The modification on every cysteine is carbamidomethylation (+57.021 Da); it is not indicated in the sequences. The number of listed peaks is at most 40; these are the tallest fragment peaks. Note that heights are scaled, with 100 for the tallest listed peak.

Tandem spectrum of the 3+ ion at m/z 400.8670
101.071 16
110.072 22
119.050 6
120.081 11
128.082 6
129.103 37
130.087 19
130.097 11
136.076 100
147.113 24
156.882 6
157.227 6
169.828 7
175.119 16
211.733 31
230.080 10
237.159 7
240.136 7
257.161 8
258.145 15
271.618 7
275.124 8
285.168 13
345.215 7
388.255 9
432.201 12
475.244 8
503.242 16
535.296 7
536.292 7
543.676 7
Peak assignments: 147.113 y1 | 388.255 y3 | 535.296 y4 | 285.168 b2 | 432.201 b3 | 503.242 b4 | 129.103 y1-H2O | 130.087 y1-NH3 | 257.161 y2-H2O | 258.145 y2-NH3 | 475.244 a4 | 101.071 Q immonium | 136.076 Y immonium
Sequence: RQM(ox)AYM(ox)IQK
Estimated confidence: 99%
Mods: oxidation on M3 and oxidation on M6; Monoisotopic mass: 1199.5791 Da; Mass error: +0.1 ppm; Explained intensity: 61%; Bond coverage: 6 of 8; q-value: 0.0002; Organism: Cupriavidus necator; Neutral mass: 1199.579 Da; Order not shown by the fragments: R1-Q2, I7-Q8

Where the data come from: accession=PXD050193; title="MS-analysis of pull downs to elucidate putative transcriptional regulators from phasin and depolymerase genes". organism=Cupriavidus necator H16. Sample conditions: strain: Re2058/pCB113 (derived from H16); material: promoter pull-down eluate from crude protein extract; medium: mineral salts medium with canola oil and urea; treatment: promoter DNA pull-down. Cleaved with trypsin. The instrument in this experiment was Q Exactive HF. Charge deconvolution was applied to those fragments whose charge was readable.